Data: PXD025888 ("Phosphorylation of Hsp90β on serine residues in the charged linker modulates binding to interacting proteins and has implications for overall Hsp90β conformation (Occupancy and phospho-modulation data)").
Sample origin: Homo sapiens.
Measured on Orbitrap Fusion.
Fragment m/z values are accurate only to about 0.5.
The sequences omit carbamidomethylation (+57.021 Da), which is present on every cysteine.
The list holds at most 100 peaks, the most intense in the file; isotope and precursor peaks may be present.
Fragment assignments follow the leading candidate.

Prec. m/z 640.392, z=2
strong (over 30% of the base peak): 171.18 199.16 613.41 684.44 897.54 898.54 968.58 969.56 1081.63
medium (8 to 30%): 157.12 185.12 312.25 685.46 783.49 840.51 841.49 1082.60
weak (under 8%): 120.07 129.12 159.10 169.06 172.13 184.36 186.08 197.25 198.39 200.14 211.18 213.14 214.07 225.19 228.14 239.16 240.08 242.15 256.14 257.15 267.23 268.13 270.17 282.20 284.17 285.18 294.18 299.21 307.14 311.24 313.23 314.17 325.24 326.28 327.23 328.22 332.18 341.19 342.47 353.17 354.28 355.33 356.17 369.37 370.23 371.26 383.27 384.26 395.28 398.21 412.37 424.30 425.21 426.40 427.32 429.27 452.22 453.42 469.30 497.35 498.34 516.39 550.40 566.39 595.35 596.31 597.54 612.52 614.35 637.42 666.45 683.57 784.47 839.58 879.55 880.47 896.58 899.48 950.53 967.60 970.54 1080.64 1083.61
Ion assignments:
171.18  a2
185.12  y1
199.16  b2
284.17  a3
312.25  b3
332.18  y2
355.33  a4
383.27  b4
469.30  a6
497.35  b6
595.35  y5-H2O
613.41  y5
614.35  y5 13C
666.45  y6-H2O
684.44  y6
685.46  y6 13C
783.49  y7
784.47  y7 13C
840.51  y8
841.49  y8 13C
879.55  y9-H2O
897.54  y9
898.54  y9 13C
968.58  y10
969.56  y10 13C
1081.63  y11
1082.60  y11 13C
Sequence: VVLAGGVAPALFR(+10)
Chance of being right: 0.99
Lower-ranked matches: none
PTMs: a heavy SILAC label on R13; Molecular formula: C54[13C]6H100N12[15N]4O14; Calculated monoisotopic mass: 1278.7688 Da; Share of listed intensity explained: 75%; Taxon: Homo sapiens; Measured neutral mass: 1278.769 Da